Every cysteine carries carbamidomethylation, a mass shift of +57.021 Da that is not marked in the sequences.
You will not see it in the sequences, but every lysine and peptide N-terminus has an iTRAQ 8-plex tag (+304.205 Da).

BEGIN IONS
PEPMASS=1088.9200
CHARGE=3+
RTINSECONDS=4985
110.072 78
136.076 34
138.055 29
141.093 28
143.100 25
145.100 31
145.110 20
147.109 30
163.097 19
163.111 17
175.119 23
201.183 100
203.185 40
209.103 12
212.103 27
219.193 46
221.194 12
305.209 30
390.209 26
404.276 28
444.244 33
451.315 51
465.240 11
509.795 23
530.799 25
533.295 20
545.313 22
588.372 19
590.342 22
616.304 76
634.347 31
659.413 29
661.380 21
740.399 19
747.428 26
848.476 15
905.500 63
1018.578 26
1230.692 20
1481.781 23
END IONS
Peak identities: 616.304 -> y6; 905.500 -> b7; 136.076 -> Imm-Y; 634.347 -> b4; 305.209 -> intact tag; 1018.578 -> b8; 747.428 -> b5; 390.209 -> y4; 175.119 -> y1; 533.295 -> b3; 848.476 -> b6
Interpretation: GGNTLTGLALNYIFENSFKPEAGSR
Confidence: 0.90
Chemical formula: C132[13C]14H230N38[15N]2O44; Source protein: Collagen alpha-1(XIV) chain (COL14A1, Q05707); Observed mass: 3263.738 Da

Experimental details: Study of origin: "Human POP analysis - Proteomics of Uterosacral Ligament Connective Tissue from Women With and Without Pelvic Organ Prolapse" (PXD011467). The sample under study is from Homo sapiens. Sample details: material: uterosacral ligament connective tissue. Proteolysis was carried out with trypsin. Acquisition was done on Q Exactive.